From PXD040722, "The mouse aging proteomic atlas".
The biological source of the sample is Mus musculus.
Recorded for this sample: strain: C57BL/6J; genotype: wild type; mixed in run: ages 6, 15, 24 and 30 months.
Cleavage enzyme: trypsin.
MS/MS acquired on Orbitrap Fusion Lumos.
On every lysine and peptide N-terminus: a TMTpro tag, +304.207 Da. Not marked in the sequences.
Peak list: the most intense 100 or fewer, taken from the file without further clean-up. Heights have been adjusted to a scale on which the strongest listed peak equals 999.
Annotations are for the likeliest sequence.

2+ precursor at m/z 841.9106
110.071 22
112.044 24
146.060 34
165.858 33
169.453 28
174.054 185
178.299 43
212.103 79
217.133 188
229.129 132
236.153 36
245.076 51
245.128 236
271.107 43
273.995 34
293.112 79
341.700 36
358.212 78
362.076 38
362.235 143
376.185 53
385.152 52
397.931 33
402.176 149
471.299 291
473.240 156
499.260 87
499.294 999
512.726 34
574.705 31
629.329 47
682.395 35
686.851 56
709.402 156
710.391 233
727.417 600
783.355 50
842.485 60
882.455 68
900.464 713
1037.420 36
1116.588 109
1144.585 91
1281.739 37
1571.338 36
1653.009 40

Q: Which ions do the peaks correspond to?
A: 110.07 Imm-H, 212.10 int(PN), 217.13 int(PF-28), 245.08 int(DE), 245.13 int(PF), 293.11 y2-18, 358.21 int(PFL), 362.24 b1, 376.19 int(FLD), 402.18 int(PNW[Trp->Kynurenin]), 471.30 a2, 473.24 int(PFLD), 499.26 b6(2+), 499.29 b2, 682.40 a4, 686.85 b9(2+), 710.39 b4, 783.36 y6, 882.46 b5-18, 900.46 b5, 1116.59 a7, 1144.59 b7

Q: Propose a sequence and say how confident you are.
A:
1) GHPNW[Trp->Kynurenin]PFLDEY (prob. 90%)

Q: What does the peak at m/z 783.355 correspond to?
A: The peak at m/z 783.355 belongs to y6, i.e. the last 6 residues (PFLDEY), charge 1+.